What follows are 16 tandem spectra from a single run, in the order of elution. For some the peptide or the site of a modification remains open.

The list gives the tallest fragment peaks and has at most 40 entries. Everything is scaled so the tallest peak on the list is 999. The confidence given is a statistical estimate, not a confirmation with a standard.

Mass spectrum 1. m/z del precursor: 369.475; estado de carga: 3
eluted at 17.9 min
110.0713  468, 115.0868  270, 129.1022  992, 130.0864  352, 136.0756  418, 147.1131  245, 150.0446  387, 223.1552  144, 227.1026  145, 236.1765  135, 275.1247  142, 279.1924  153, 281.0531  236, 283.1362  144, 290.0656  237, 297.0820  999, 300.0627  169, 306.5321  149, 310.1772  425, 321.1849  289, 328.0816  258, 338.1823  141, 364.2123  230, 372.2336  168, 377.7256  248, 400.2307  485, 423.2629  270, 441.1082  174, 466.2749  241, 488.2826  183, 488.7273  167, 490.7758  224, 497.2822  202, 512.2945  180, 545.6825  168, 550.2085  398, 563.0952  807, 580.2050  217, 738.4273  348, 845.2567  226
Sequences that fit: none found

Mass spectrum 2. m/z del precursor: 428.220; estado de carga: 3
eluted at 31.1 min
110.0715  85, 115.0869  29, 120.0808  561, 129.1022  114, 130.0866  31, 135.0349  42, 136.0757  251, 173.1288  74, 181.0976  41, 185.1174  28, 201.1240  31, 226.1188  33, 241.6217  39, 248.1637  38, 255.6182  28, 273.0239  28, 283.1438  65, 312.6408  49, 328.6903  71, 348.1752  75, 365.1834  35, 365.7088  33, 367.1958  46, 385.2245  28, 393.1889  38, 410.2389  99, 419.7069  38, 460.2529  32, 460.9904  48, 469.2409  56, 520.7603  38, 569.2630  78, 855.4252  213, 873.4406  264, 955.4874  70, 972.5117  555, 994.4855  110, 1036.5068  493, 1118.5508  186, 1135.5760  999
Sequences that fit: no confident match

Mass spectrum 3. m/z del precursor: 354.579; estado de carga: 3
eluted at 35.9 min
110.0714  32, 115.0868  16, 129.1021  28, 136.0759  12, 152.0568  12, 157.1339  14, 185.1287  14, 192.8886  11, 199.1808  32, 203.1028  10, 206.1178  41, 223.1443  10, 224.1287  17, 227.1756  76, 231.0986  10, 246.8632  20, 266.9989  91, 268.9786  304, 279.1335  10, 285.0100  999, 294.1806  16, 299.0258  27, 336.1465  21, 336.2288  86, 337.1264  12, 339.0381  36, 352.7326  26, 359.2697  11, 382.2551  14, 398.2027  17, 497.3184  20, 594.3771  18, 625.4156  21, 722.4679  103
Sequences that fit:
- ILLPKRPPK	0.90
Identified fragments: 497.3184 y(4), 625.4156 y(5), 722.4679 y(6), 227.1756 b(2), 129.1021 y(1)-H2O, 199.1808 a(2)

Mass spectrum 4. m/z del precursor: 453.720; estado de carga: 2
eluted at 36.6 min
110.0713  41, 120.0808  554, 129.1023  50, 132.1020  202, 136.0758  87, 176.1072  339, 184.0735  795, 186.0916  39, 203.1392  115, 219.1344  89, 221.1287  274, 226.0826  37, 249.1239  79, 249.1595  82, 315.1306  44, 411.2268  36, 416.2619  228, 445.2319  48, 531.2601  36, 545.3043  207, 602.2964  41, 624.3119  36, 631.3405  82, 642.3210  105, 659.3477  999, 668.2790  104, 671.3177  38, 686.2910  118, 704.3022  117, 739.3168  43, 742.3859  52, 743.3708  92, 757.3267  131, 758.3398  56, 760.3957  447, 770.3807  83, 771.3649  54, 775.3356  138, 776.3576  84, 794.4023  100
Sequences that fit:
- FGHSSTSAL	0.55
Identified fragments: 132.1020 y(1), 203.1392 y(2), 704.3022 b(7), 775.3356 b(8), 686.2910 b(7)-H2O, 757.3267 b(8)-H2O, 110.0713 imm. H, 120.0808 imm. F

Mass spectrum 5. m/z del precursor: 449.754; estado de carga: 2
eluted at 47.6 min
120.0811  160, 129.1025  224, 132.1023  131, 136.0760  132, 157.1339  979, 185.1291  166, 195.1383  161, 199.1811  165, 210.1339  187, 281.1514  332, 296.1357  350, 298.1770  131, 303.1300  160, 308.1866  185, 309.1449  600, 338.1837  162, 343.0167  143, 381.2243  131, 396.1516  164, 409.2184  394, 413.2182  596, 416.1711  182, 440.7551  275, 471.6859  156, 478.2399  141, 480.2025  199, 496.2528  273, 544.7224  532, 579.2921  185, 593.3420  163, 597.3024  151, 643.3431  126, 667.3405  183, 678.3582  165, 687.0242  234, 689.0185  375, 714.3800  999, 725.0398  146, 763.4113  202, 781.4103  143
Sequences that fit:
- ALASHLSTV	0.90
Identified fragments: 643.3431 y(6), 714.3800 y(7), 185.1291 b(2), 593.3420 b(6), 763.4113 b(8)-H2O, 157.1339 a(2), 296.1357 ASH internal, 338.1837 SHL internal, 409.2184 LASH internal

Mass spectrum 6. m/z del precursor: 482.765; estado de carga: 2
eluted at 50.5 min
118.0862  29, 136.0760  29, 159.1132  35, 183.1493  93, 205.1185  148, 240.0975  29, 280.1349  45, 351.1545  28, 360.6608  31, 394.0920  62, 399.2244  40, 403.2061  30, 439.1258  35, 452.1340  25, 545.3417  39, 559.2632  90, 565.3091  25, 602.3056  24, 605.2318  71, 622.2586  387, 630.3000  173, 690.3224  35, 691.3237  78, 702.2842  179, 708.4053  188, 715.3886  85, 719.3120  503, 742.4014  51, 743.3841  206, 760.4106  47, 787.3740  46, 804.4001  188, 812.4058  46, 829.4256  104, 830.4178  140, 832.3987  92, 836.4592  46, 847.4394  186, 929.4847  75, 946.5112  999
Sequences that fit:
- QQYRALSV	0.98
Identified fragments: 118.0862 y(1), 205.1185 y(2), 545.3417 y(5), 708.4053 y(6), 836.4592 y(7), 760.4106 b(6), 847.4394 b(7), 240.0975 b(2)-NH3, 559.2632 b(4)-NH3, 280.1349 b(4)-NH3^2, 630.3000 b(5)-NH3, 742.4014 b(6)-H2O, 743.3841 b(6)-NH3, 829.4256 b(7)-H2O, 830.4178 b(7)-NH3, 136.0760 imm. Y

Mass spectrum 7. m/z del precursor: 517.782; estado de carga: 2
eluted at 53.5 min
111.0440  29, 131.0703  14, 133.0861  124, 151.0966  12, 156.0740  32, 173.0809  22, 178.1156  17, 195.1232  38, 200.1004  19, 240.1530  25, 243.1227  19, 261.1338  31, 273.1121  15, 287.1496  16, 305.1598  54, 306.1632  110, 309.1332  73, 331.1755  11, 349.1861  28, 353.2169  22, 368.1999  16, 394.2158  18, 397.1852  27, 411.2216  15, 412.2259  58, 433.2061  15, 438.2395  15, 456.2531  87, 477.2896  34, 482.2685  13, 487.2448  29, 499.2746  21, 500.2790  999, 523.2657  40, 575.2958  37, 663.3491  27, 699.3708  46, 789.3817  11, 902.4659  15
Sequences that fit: no peptide assigned

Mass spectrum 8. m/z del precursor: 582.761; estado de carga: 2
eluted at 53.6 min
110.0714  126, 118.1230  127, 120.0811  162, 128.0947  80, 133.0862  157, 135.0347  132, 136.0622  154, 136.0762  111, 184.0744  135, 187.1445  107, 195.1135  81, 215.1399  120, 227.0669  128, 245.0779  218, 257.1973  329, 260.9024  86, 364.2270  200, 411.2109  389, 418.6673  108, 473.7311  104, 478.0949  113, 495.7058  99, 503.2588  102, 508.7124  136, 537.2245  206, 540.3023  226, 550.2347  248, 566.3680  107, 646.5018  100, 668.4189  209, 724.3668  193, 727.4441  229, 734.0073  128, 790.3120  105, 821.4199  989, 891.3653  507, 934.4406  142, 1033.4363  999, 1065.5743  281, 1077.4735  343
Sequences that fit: no peptide assigned

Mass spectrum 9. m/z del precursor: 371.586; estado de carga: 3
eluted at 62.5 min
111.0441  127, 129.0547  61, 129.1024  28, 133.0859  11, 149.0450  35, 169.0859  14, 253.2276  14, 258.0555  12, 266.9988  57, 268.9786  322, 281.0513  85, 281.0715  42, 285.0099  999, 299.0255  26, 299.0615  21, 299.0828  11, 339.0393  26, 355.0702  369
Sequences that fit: no reliable match

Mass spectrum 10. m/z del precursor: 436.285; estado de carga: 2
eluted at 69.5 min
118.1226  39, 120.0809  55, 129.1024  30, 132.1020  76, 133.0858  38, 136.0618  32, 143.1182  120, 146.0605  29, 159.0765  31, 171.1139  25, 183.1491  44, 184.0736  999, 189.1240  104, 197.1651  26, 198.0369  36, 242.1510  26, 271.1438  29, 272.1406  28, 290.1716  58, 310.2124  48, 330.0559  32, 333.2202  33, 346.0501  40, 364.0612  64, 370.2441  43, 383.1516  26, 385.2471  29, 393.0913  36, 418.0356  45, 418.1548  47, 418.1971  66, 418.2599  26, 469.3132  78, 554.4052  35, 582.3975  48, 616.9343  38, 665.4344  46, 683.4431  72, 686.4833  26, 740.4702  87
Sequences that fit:
- KQIVLTGI	0.90
Identified fragments: 132.1020 y(1), 189.1240 y(2), 290.1716 y(3), 370.2441 b(3), 469.3132 b(4), 582.3975 b(5), 683.4431 b(6), 740.4702 b(7), 171.1139 y(2)-H2O, 385.2471 y(4)-H2O, 665.4344 b(6)-H2O, 333.2202 b(6)-H2O^2, 554.4052 a(5)

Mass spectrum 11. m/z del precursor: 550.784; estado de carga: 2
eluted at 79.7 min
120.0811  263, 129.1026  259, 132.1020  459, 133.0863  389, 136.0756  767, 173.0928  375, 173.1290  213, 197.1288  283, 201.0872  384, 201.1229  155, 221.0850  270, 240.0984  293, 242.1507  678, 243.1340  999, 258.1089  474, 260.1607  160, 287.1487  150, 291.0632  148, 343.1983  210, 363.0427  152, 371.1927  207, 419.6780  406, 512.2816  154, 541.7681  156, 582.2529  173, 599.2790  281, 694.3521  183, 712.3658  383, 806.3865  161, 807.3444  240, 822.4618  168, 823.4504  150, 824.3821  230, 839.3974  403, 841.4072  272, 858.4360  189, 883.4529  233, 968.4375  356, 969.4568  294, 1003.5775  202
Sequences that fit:
- AEGLGGNIEQL	0.99
Identified fragments: 132.1020 y(1), 260.1607 y(2), 201.0872 b(2), 258.1089 b(3), 371.1927 b(4), 599.2790 b(7), 712.3658 b(8), 841.4072 b(9), 969.4568 b(10), 242.1507 y(2)-H2O, 243.1340 y(2)-NH3, 883.4529 y(9)-NH3, 240.0984 b(3)-H2O, 582.2529 b(7)-NH3, 694.3521 b(8)-H2O, 824.3821 b(9)-NH3, 173.0928 a(2), 343.1983 a(4)

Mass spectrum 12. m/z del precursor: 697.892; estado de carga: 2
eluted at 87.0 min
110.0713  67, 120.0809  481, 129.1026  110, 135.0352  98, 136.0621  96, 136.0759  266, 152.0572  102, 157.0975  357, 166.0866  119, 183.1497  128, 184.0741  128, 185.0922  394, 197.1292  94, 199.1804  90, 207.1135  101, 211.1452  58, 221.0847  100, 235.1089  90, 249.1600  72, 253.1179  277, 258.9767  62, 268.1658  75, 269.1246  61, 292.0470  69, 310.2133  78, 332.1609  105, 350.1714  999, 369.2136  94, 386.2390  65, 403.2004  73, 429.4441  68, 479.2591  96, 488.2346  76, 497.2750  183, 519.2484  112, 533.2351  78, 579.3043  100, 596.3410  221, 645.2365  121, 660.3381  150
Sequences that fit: no reliable match

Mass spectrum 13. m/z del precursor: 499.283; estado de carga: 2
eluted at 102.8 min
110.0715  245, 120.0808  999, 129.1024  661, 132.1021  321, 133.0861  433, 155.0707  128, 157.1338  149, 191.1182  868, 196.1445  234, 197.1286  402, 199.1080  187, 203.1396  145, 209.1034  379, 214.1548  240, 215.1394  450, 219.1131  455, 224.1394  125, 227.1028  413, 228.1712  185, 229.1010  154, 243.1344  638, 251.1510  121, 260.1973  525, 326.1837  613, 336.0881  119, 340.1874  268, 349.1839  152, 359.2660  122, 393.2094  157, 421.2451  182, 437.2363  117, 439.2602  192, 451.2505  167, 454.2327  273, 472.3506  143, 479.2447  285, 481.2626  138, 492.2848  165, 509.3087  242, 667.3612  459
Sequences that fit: not identified

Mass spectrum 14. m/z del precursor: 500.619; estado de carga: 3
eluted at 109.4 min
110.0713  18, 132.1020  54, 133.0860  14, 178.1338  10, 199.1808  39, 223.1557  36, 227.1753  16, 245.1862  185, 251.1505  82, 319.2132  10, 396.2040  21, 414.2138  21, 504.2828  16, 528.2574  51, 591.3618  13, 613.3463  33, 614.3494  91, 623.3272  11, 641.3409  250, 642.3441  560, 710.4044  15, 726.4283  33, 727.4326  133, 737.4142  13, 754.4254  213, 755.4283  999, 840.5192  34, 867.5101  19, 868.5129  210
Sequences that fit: unassigned
Part of the spectrum fits: HLYGGIILL [z=2] - 132.1020 y(1), 245.1862 y(2), 251.1505 b(2), 414.2138 b(3), 528.2574 b(5), 641.3409 b(6), 754.4254 b(7), 867.5101 b(8)

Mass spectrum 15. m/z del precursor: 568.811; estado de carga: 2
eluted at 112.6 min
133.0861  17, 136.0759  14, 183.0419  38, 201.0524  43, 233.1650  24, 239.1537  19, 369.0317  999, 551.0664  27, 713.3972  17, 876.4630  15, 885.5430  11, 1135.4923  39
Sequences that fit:
- FLYPFLSHL	0.85
Identified fragments: 713.3972 y(6), 876.4630 y(7), 233.1650 a(2), 136.0759 imm. Y

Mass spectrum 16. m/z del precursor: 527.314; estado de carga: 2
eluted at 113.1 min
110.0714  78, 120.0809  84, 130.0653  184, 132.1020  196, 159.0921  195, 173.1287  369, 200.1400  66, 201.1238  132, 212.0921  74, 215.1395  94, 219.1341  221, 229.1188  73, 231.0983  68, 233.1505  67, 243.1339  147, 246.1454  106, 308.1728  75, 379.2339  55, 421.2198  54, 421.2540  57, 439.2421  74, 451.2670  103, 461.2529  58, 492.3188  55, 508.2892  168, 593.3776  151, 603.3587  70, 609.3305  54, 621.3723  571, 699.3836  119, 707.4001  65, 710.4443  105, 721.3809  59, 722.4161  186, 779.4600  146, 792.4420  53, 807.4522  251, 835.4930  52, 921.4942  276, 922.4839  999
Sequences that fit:
- TEIPPALISL	0.98
Identified fragments: 132.1020 y(1), 219.1341 y(2), 710.4443 y(7), 231.0983 b(2), 609.3305 b(6), 722.4161 b(7), 835.4930 b(8), 201.1238 y(2)-H2O
Likely interfering peptide: SLIHGLWNL [z=2] - 246.1454 y(2), 451.2670 b(4), 508.2892 b(5), 621.3723 b(6), 807.4522 b(7), 921.4942 b(8)

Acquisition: Material from Homo sapiens was analysed. The sample: material: primary tumor tissue (colon); clinical group: colorectal adenocarcinoma; extract: HLA class I peptides (W6/32 immunoprecipitation). There was no protease digestion in this experiment. Note that the instrument was Orbitrap Ascend.